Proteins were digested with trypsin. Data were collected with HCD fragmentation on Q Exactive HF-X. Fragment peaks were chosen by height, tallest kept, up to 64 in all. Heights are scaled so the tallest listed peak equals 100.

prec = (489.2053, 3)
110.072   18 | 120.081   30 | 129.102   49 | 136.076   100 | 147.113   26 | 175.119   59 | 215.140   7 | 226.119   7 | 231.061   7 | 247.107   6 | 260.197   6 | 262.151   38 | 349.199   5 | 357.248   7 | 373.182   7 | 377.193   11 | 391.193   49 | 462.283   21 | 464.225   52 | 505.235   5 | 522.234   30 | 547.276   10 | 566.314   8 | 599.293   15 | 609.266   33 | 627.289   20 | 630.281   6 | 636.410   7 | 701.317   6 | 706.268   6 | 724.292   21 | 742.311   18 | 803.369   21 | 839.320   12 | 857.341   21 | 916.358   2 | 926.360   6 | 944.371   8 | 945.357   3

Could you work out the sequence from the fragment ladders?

The precursor has m/z 489.2053 and charge 3+, which gives a neutral mass of 1464.594 Da.

y series, C-terminal residue first, counted from water plus a proton (19.018):
y1 175.119: +156.101 = R
y2 262.151: +87.032 = S
y3 391.193: +129.042 = E
y4 522.234: +131.041 = M
y5 609.266: +87.032 = S
y6 724.292: +115.026 = D
y7 839.320: +115.028 = D
How far from the last y ion to MH+? 626.28 = a gap (residues unknown)

b series read N-terminus first; origin at a proton (1.007):
b? 377.193: +376.186 = a gap (residues unknown)
b? 464.225: +87.032 = S
b? 627.289: +163.064 = Y
b? 742.311: +115.022 = D
b? 857.341: +115.030 = D
b? 944.371: +87.030 = S

So far the sequence reads [376.186]SYDDSMESR, with masses in place of the unread parts.

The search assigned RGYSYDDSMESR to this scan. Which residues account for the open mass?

376.186: RGY, 376.186 by calculation
Its calculated mass is 1464.594 Da, and the precursor gives 1464.594.

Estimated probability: 99%
Marked peaks:
136.076 imm. Y
175.119 y1
231.061 internal-DD
262.151 y2
349.199 a3
373.182 y3-H2O
377.193 b3
391.193 y3
464.225 b4
522.234 y4
599.293 a5
609.266 y5
627.289 b5
724.292 y6
742.311 b6
839.320 y7
857.341 b7
926.360 b8-H2O
944.371 b8